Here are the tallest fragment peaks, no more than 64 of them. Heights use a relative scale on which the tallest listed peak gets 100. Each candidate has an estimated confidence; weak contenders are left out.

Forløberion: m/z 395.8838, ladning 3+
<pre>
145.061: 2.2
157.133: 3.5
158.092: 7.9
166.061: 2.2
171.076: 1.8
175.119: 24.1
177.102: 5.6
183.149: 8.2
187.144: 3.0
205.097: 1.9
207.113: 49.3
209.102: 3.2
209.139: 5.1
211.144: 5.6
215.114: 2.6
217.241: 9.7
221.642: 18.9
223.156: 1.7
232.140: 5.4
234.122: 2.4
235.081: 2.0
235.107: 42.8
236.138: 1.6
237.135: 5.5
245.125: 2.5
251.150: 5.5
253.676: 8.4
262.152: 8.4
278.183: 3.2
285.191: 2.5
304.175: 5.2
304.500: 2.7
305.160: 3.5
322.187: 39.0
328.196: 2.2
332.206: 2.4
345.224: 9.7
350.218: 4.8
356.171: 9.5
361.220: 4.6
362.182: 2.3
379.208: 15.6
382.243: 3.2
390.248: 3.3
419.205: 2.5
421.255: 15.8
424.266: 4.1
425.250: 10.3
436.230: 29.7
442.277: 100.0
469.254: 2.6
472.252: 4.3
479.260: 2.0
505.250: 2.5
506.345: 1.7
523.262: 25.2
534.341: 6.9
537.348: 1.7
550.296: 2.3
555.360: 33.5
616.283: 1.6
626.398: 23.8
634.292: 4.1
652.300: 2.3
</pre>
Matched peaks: a2 at 157.133, y1-NH3 at 158.092, y1 at 175.119, b3-H2O at 304.175, y2-NH3 at 305.160, b3 at 322.187, internal-LHV at 350.218, y3-NH3 at 362.182, y3 at 379.208, y4-NH3 at 419.205, b4 at 421.255, y4 at 436.230, internal-HVLE at 479.260, y5-H2O at 505.250, a5 at 506.345, y5 at 523.262, b5 at 534.341, y6-H2O at 634.292, y6 at 652.300
Assignment: ALHVLESGGFR
Match probability: 80%
Also possible: ALHVLESGFGR, probability 15%

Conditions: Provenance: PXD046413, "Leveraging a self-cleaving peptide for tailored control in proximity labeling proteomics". This sample is of Homo sapiens origin. Conditions of this sample: material: cells; extract: streptavidin pull-down of biotinylated proteins. The peptides result from digestion with trypsin. These spectra were measured on Q Exactive HF. Charge deconvolution was applied to those fragments whose charge was readable.